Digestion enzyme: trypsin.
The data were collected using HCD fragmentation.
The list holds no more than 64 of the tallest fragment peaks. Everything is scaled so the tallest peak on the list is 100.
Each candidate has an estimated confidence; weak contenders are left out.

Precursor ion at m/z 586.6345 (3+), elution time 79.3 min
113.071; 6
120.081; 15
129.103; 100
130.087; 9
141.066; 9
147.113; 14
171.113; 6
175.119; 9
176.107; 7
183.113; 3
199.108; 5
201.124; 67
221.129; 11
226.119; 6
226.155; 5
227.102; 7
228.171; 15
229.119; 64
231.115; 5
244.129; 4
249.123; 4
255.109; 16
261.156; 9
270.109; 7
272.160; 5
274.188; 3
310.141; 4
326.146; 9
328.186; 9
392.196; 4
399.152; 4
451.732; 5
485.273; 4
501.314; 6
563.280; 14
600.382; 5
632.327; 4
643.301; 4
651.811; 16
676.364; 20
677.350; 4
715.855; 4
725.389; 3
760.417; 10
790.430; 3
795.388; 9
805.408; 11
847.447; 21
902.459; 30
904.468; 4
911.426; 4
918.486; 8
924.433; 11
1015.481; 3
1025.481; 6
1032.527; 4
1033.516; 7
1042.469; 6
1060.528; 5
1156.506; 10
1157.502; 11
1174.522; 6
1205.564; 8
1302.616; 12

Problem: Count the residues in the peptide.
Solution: 15 residues long.

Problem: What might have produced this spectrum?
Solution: DLVKPGDENLREMNK
Est. probability: 0.99

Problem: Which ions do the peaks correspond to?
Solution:
ion	m/z
y1	147.11
y2	261.16
y3	392.20
y5	677.35
y6	790.43
y7	904.47
y8	1033.52
y10	1205.56
y11	1302.62
y11++	651.81
y12++	715.86
b2	229.12
b3	328.19
b7	725.39
y1-H2O	129.10
y1-NH3	130.09
y2-NH3	244.13
y11-NH3++	643.30
a2	201.12
internal PGD	270.11
internal PGDE	399.15